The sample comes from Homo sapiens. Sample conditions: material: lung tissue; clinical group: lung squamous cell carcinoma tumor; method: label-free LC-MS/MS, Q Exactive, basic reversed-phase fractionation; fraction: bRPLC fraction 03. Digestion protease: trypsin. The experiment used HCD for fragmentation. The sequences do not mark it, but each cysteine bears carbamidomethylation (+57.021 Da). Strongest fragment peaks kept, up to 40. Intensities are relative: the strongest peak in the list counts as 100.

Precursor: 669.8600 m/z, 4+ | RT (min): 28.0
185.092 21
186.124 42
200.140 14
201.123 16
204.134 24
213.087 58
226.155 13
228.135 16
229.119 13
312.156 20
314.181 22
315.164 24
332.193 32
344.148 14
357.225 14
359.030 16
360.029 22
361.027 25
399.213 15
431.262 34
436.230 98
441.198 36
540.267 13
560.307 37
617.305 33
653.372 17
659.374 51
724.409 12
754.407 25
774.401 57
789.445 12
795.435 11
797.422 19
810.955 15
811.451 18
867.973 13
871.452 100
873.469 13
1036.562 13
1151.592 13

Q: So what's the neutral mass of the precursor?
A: Mass (neutral) 2675.411 Da, computed as (m/z − 1.00728) × 4.

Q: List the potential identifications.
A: [Carbamyl]-GKKPDIDITGPKVDINAPDVEVQGK
Conf.: confident, 99%

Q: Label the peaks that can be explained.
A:
871.452	y8
436.230	y8^2
213.087	PD internal
774.401	y7
659.374	y6
186.124	y2-H2O
560.307	y5
441.198	PDID internal
431.262	y4
332.193	y3
754.407	b14^2
315.164	y3-NH3
204.134	y2
314.181	y3-H2O
185.092	PD-CO internal
312.156	PDV internal
797.422	b7
811.451	b15^2 iso1
201.123	DI-CO internal
228.135	b6^3
810.955	b15^2
399.213	b7^2
357.225	b3
344.148	DID internal
229.119	DI internal
226.155	KP internal
540.267	PDVEV internal
867.973	b16^2

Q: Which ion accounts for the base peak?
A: The peak at m/z 871.452 is the ion y8, which here means the last 8 residues (PDVEVQGK), charge 1+.

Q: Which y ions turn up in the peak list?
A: y2, y3, y4, y5, y6, y7 and y8.

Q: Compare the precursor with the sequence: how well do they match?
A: The theoretical value, m/z 669.8605, yields a relative error of -0.8 ppm.